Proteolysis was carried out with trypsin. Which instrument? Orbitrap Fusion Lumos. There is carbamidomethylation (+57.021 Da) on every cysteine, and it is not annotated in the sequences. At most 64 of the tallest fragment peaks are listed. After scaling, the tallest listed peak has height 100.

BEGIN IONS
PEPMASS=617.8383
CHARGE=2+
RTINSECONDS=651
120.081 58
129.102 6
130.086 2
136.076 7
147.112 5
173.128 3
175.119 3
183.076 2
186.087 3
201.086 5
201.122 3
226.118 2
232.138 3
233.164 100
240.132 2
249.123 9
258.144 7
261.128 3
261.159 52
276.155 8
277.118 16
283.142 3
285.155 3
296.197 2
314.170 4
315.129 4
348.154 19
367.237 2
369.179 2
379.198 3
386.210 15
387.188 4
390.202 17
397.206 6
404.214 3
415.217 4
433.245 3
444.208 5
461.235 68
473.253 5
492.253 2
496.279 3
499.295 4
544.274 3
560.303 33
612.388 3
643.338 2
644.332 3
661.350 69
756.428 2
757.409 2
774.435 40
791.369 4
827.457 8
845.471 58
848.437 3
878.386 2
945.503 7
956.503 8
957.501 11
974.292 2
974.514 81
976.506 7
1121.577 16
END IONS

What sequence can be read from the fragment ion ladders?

The uncharged mass of the precursor at m/z 617.8383 (2+) is 1233.662 Da.

y ladder, starting at 19.018 for water plus a proton, read from the C-terminus:
y1 147.112: +128.094 = K
y2 276.155: +129.043 = E
y3 404.214: +128.059 = Q
y 560.303: +156.089 = maybe R, or G + V; order not shown
y 661.350: +101.047 = T
y 845.471: +184.121 = maybe A + L/I; order not shown
y 974.514: +129.043 = E
y 1121.577: +147.063 = F
Last y ion to MH+: 113.09 = L/I

Take a proton (1.007) as the start and read the b series from the N-terminus:
b2 261.159: +260.152 = maybe F + L/I; order not shown
b3 390.202: +129.043 = E
b4 461.235: +71.033 = A
b 774.435: +313.200 = residues not identified by this step

Between the cleavages of b 461.235 and y 661.350, by the precursor mass: 113.09 = L/I
Between the cleavages of b 774.435 and y 560.303, by the precursor mass: 99.06 = V
Between the cleavages of b 774.435 and y 404.214, by the precursor mass: 57.03 = G

Assigned peptide LFEALTVGQEK, theoretical mass 1233.661 Da. The masses do not tell L from I, so that choice is not read from the ladders.

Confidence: 99%
Peak identities:
- y1+, 147.112
- y2+, 276.155
- y3+, 404.214
- y5+, 560.303
- y6+, 661.350
- y8+, 845.471
- y9+, 974.514
- y10+, 1121.577
- b2+, 261.159
- b3+, 390.202
- b4+, 461.235
- b7+, 774.435
- y1-H2O+, 129.102
- y1-NH3+, 130.086
- y2-H2O+, 258.144
- y3-NH3+, 387.188
- y4-NH3+, 444.208
- y6-H2O+, 643.338
- y7-NH3+, 757.409
- y8-H2O+, 827.457
- y9-H2O+, 956.503
- b7-H2O+, 756.428
- a2+, 233.164
- a4+, 433.245
- int. TV-CO, 173.128
- int. EA-H2O, 183.076
- int. GQ, 186.087
- int. EA, 201.086
- int. TV, 201.122
- int. FE-CO, 249.123
- int. FE, 277.118
- int. VGQ, 285.155
- int. EAL, 314.170
- int. GQE, 315.129
- int. FEA, 348.154
- int. EALT, 415.217
- imm F, 120.081